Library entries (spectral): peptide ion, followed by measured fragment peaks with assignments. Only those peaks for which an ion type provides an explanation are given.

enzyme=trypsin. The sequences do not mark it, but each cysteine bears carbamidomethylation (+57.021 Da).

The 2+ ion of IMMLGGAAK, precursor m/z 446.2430
104.053,0.091 "Imm-M"
129.102,0.095 "y1-H2O"
130.086,0.050 "y1-NH3"
147.113,0.116 "y1"
186.087,0.061 "GGA internal"
200.140,0.031 "y2-H2O"
217.137,1.000 "a2"
218.150,0.153 "y2"
228.134,0.027 "LGG internal"
235.093,0.045 "MM-CO internal"
245.132,0.308 "b2"
257.124,0.080 "GGAA internal"
263.088,0.044 "MM internal"
271.176,0.027 "y3-H2O"
289.187,0.084 "y3"
299.171,0.055 "LGGA internal"
302.153,0.011 "MLG internal"
346.208,0.108 "y4"
359.174,0.024 "MLGG internal"
376.172,0.039 "b3"
403.229,0.413 "y5"
516.313,0.402 "y6"
647.354,0.882 "y7"
778.393,0.382 "y8"
Confidence: 0.99

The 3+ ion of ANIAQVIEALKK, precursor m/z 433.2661
102.055,0.139 "Imm-E"
129.102,1.000 "y1-H2O"
130.086,0.410 "y1-NH3"
147.112,0.394 "y1"
169.060,0.137 "b2-NH3"
186.087,0.739 "b2"
275.207,0.180 "y2"
299.170,0.171 "b3"
314.169,0.160 "IEA internal"
455.788,0.124 "y8-H2O(2+)"
456.284,0.170 "y8-NH3(2+)"
459.326,0.212 "y4"
588.372,0.380 "y5"
701.452,0.616 "y6"
800.521,0.388 "y7"
Confidence: 0.99

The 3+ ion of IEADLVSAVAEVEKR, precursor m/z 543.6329
102.055,0.133 "Imm-E"
131.081,0.031 "SA-CO internal"
143.118,0.089 "AV-CO internal"
159.076,0.068 "SA internal"
169.097,0.034 "VS-H2O internal"
171.113,0.034 "AV internal"
173.092,0.073 "EA-CO internal"
175.119,0.355 "y1"
183.076,0.038 "EA-H2O internal"
185.165,0.416 "LV-CO internal"
187.071,0.058 "AD internal"
187.107,0.059 "VS internal"
201.086,0.034 "EA internal"
201.123,0.255 "DL-CO internal"
213.159,0.199 "LV internal"
215.139,0.633 "a2"
229.118,0.197 "DL internal"
240.133,0.063 "EK-H2O internal"
243.134,0.451 "b2"
258.144,0.075 "EK internal"
298.102,0.080 "EAD-H2O internal"
300.155,0.354 "ADL internal"
303.213,0.206 "y2"
316.113,0.145 "EAD internal"
371.227,0.060 "LVSA internal"
399.222,0.057 "ADLV internal"
401.203,0.066 "a4"
411.188,0.068 "b4-H2O"
415.739,0.059 "y7(2+)"
429.196,0.099 "b4"
432.256,0.069 "y3"
494.775,0.127 "y9(2+)"
531.324,0.137 "y4"
600.849,0.072 "y11(2+)"
658.362,0.064 "y12(2+)"
660.367,0.200 "y5"
693.881,0.133 "y13(2+)"
731.402,0.675 "y6"
758.399,0.052 "y14(2+)"
830.471,0.354 "y7"
901.508,0.316 "y8"
971.519,0.034 "y9-NH3"
988.540,1.000 "y9"
1087.610,0.235 "y10"
Confidence: 0.99

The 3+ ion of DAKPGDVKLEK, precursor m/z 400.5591
102.055,0.020 "Imm-E"
129.102,1.000 "y1-H2O"
130.086,0.135 "y1-NH3"
147.113,0.168 "y1"
155.081,0.018 "PG internal"
159.076,0.130 "a2"
187.071,0.020 "b2"
200.139,0.039 "AK internal"
215.139,0.020 "LE-CO internal"
226.119,0.012 "b5-H2O(2+)"
226.155,0.012 "KP internal"
228.170,0.022 "VK internal"
243.134,0.014 "LE internal"
250.658,0.020 "y4-NH3(2+)"
258.144,0.052 "y2-H2O"
270.108,0.112 "PGD internal"
276.156,0.057 "y2"
297.156,0.023 "b3-H2O"
308.704,0.214 "y5(2+)"
369.177,0.062 "PGDV internal"
371.230,0.023 "y3-H2O"
389.239,0.191 "y3"
398.202,0.042 "KPGD internal"
443.255,0.263 "y8(2+)"
469.239,0.014 "b5"
497.271,0.043 "PGDVK internal"
499.325,0.013 "y4-H2O"
507.302,0.042 "y9(2+)"
517.334,0.141 "y4"
566.255,0.019 "b6-H2O"
584.268,0.112 "b6"
610.356,0.017 "PGDVKL internal"
616.401,0.024 "y5"
788.450,0.085 "y7"
885.504,0.070 "y8"
Confidence: 0.99